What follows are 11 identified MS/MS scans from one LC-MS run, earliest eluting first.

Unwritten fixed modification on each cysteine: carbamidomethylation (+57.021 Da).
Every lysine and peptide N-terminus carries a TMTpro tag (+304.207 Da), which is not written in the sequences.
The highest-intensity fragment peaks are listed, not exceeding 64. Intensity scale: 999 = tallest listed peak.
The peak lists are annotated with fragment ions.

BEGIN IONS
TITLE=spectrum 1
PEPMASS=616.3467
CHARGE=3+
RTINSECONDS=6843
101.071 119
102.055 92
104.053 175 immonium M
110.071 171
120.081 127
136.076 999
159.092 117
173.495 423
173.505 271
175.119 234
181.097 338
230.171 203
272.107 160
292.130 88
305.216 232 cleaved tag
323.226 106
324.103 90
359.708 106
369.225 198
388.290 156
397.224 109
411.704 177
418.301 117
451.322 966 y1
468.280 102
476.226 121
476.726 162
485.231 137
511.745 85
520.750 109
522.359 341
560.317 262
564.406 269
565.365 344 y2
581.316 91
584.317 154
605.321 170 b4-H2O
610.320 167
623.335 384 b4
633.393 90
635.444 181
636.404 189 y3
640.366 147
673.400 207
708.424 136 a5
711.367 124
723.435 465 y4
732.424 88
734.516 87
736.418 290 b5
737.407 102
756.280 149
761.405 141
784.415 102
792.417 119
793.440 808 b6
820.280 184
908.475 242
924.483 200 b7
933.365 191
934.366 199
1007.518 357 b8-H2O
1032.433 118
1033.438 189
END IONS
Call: GSSSLGMTVSANK
Confidence: high, 99%
Likely co-fragmented peptide: YTASGCEVIAVNTR [z=3] - 175.12 [y1], 560.32 [y5], 640.37 [b3], 673.40 [y6], 784.42 [b5]

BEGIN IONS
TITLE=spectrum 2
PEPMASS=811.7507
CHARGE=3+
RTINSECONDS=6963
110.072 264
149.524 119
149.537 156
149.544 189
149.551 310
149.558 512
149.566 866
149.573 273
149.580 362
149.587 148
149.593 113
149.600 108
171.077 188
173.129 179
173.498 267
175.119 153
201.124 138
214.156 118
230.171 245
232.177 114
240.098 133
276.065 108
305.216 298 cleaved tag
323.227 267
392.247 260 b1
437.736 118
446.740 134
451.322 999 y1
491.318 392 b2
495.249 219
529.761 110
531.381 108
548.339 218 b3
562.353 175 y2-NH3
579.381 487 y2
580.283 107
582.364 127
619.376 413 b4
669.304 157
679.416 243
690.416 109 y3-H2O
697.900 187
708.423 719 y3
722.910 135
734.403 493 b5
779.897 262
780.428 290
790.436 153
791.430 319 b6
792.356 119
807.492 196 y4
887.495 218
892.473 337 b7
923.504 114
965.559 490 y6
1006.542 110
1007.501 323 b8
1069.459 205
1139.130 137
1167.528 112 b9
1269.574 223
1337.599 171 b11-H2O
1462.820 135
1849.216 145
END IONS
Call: SVGADGTDCTSIGTVEQK
Confidence: high, 99%

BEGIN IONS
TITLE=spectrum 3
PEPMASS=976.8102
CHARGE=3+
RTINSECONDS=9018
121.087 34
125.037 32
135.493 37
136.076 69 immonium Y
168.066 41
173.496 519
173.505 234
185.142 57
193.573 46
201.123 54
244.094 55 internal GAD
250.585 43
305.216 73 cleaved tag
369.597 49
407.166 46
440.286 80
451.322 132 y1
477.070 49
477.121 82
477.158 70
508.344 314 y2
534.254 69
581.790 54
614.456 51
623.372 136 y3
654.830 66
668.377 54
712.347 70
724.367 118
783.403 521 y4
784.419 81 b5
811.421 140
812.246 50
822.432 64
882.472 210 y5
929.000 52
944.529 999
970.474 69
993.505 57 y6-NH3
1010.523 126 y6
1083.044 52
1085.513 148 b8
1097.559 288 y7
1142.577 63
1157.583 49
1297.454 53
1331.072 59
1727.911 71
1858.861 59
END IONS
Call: TGGTYGEDLGADYNLSQVCDGK
Confidence: fairly high, 90%

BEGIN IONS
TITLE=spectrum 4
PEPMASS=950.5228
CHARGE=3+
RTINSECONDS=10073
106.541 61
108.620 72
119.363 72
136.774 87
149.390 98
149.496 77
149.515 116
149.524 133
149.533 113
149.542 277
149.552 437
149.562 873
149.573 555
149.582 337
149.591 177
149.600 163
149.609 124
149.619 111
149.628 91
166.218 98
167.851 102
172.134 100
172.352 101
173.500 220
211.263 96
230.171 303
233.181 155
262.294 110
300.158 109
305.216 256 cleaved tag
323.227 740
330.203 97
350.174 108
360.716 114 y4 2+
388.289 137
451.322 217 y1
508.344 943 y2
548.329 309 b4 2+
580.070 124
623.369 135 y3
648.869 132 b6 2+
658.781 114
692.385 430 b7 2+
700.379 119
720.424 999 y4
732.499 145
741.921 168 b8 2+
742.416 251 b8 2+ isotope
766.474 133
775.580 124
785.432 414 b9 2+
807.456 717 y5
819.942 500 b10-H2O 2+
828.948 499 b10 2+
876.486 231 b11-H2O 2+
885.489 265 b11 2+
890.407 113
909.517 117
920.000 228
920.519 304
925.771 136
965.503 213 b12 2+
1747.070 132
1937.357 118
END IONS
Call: WKGDNSSVSSLCISPDGK
Confidence: fairly high, 90%

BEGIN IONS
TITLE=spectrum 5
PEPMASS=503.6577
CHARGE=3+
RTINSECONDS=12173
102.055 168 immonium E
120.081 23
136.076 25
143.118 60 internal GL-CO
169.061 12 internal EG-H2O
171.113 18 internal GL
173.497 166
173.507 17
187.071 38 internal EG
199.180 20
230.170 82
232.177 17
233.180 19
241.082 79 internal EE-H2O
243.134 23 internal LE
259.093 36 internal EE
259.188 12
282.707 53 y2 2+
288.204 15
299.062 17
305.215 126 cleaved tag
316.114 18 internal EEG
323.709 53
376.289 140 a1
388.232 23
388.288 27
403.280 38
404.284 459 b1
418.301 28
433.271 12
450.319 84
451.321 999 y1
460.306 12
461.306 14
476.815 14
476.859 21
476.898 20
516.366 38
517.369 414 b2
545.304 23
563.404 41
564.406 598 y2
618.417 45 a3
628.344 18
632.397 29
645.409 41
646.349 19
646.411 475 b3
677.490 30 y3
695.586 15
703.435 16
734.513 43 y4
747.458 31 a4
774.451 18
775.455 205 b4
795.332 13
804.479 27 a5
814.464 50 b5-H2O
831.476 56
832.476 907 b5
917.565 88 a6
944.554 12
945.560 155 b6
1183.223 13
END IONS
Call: VLEEGLLK
Confidence: high, 99%

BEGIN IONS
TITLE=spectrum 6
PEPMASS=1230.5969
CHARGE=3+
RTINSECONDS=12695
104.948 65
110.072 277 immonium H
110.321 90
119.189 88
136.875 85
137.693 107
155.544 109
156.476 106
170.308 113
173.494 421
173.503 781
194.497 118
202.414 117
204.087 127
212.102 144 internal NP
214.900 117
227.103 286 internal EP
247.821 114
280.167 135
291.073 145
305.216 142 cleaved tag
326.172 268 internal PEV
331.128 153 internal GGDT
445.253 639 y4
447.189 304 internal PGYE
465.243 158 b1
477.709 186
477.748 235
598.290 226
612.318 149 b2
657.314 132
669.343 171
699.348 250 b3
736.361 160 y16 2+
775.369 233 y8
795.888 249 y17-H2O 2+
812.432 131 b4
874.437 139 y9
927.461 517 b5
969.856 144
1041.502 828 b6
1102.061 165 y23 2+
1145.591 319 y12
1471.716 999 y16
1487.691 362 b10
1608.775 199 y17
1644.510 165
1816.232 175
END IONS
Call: CFSIDNPGYEPEVVAVHPGGDTVAVGGTDGNVR
Confidence: fairly high, 90%

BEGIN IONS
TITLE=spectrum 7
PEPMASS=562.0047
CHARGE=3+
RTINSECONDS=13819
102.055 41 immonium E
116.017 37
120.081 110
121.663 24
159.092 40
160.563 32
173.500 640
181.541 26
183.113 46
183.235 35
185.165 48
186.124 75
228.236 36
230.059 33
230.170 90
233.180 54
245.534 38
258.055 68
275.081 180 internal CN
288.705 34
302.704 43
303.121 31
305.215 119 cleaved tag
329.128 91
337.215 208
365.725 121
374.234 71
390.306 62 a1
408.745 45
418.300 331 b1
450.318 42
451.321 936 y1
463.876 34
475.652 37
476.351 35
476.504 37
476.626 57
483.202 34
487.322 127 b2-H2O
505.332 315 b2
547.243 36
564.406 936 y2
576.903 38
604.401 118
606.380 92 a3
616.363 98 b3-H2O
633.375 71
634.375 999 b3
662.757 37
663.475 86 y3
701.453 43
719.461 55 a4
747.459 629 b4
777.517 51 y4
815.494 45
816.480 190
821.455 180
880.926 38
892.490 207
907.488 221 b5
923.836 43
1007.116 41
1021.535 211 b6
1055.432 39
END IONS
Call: LSELCNVLK
Confidence: high, 99%

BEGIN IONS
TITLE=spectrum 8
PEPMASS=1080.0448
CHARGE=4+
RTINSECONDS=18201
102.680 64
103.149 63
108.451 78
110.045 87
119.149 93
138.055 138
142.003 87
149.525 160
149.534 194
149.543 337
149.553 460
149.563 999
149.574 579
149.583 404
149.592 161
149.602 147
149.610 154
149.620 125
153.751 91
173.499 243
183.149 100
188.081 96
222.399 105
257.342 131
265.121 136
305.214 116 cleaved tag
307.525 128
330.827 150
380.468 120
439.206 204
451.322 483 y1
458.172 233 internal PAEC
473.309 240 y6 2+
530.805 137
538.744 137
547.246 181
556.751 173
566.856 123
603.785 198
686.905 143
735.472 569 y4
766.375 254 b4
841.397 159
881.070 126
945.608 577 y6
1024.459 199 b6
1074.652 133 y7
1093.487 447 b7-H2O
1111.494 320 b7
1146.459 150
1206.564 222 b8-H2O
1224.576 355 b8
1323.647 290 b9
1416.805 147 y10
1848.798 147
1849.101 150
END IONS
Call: AECTEESIVEQTYTPAECVSQAIDINEPIGNLK
Confidence: fairly high, 90%

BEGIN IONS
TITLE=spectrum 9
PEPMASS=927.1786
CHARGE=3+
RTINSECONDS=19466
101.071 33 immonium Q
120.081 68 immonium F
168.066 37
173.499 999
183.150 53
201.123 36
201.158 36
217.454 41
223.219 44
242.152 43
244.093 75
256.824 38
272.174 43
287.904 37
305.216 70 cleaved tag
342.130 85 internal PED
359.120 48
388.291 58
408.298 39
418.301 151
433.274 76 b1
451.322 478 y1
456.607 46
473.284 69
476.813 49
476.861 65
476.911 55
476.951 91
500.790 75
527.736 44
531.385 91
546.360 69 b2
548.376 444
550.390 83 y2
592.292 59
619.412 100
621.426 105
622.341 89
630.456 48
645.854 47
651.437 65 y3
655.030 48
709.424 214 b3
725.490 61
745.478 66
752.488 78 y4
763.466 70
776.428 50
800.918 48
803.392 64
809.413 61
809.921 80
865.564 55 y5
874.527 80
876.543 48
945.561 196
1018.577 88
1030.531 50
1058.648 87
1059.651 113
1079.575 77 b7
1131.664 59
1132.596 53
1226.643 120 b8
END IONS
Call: QLYPESGFPEDFSILTTVK
Confidence: high, 99%

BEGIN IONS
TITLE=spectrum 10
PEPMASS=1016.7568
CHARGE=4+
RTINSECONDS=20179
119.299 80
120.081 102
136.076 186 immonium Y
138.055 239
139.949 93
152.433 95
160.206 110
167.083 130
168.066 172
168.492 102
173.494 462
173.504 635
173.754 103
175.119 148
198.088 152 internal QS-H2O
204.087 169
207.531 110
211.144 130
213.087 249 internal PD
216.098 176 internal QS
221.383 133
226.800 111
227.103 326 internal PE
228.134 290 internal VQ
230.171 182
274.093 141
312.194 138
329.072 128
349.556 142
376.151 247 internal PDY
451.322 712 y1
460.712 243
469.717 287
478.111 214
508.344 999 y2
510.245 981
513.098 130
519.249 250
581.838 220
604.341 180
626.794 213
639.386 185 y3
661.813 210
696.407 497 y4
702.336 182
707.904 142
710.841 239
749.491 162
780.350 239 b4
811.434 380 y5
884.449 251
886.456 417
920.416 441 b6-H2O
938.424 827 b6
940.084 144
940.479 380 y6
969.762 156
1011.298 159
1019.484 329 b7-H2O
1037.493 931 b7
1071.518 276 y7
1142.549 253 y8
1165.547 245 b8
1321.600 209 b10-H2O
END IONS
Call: MNDDGTVQSSVAVGTPDYISPEILQAMEDGMGK
Confidence: fairly high, 90%

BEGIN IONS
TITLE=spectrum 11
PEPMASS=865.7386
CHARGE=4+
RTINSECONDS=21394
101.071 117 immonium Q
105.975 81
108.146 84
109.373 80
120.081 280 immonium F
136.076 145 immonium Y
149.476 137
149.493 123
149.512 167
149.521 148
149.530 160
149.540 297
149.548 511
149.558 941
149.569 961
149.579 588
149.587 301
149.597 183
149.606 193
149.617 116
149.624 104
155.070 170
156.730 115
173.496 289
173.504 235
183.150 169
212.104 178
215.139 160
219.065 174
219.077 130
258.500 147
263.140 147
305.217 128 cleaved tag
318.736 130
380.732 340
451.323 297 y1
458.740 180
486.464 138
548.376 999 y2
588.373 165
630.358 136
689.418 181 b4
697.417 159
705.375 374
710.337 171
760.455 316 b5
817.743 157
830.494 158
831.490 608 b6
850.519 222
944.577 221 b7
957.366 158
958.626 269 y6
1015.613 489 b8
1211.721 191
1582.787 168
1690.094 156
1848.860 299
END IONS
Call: EVVGAALAPSDPLEAPYLEQFPLSLPK
Confidence: fairly high, 90%

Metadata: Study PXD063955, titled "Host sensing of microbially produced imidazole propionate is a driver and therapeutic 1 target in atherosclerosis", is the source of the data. This one is from Mus musculus. Enzymatic digestion was performed using trypsin. The instrument in this experiment was Orbitrap Fusion; ions were fragmented by HCD.